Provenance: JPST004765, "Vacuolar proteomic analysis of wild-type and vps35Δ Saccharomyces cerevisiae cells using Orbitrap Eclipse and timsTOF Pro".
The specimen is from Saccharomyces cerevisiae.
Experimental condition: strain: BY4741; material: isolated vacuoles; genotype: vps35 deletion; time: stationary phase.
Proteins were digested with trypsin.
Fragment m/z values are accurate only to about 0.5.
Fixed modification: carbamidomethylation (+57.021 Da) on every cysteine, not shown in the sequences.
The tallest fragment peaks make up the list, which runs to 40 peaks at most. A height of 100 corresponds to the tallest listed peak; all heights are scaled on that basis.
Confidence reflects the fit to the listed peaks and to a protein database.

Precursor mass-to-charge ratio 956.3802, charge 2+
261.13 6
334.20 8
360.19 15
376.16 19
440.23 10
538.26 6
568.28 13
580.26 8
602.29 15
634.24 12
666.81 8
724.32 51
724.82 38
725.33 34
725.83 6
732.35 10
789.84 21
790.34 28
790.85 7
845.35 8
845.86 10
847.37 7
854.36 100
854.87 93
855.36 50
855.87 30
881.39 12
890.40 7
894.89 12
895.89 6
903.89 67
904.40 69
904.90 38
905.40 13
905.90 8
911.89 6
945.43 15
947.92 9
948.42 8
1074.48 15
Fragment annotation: 854.36 b14++, 903.89 b15++, 724.32 b12++, 789.84 b13++, 602.29 b10++, 945.43 b8, 1074.48 b9, 568.28 b5, 440.23 b4, 580.26 y5, 666.81 b11++, 334.20 y3, 890.40 y15-H2O++
Peptide candidates:
* NSHTQYDVEEEDMEVS 99%
Mods: none | Calculated mass: 1910.7476 Da | Bonds covered: 10 of 15 | Protein match: Nitrogen permease regulator 3 (NPR3, P38742) | Residues: 356-371 | Neutral mass: 1910.746 Da | Order taken from the database: N1-T4, Y6-V8